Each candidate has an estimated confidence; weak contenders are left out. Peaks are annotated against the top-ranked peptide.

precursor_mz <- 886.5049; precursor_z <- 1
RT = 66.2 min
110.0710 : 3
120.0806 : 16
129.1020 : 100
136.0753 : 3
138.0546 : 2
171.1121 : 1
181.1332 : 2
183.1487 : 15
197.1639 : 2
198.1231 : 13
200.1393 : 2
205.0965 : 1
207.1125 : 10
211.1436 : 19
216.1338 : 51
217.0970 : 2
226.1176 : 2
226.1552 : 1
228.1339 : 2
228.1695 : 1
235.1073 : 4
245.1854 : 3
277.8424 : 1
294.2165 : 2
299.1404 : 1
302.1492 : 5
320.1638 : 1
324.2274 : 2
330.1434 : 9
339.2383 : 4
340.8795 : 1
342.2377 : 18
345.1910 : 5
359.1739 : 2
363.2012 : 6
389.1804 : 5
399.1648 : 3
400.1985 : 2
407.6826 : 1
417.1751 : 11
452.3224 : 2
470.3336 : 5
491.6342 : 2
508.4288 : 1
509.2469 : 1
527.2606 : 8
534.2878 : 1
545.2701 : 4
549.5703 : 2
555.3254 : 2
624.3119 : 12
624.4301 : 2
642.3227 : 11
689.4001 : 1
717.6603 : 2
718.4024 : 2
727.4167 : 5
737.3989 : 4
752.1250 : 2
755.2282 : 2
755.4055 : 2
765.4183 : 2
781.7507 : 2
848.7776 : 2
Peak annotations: 245.1854 is y2; 342.2377 is y3; 470.3336 is y4; 330.1434 is b3; 417.1751 is b4; 545.2701 is b5; 642.3227 is b6; 755.4055 is b7; 324.2274 is y3-H2O; 452.3224 is y4-H2O; 399.1648 is b4-H2O; 527.2606 is b5-H2O; 624.3119 is b6-H2O; 737.3989 is b7-H2O; 302.1492 is a3; 389.1804 is a4; 727.4167 is a7; 339.2383 is internal KPI; 345.1910 is internal FSK-H2O; 363.2012 is internal FSK; 120.0806 is immonium F
Candidate: (pyro)-QAFSKPIL (confidence 85%); TWEKPIL (confidence 10%)
Modifications: cyclisation to pyroglutamate on the N-terminus
Elemental formula: C43H67N9O11
Theoretical neutral mass: 885.4960 Da
Mass error: +1.8 ppm
Bonds covered: 5 of 7
From protein: Armadillo repeat-containing protein 6 (ARMC6, Q6NXE6)
Measured neutral mass: 885.498 Da

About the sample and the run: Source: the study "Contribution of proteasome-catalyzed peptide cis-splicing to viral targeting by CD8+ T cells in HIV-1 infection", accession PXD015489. Derived from Homo sapiens. Recorded for this sample: strain: C8166; material: T cell line cells; treatment: uninfected; extract: HLA class I-bound peptides (W6/32 immunoprecipitation). A protease was not used on the sample before the peptides were measured. Instrument for these spectra: Orbitrap Fusion Lumos.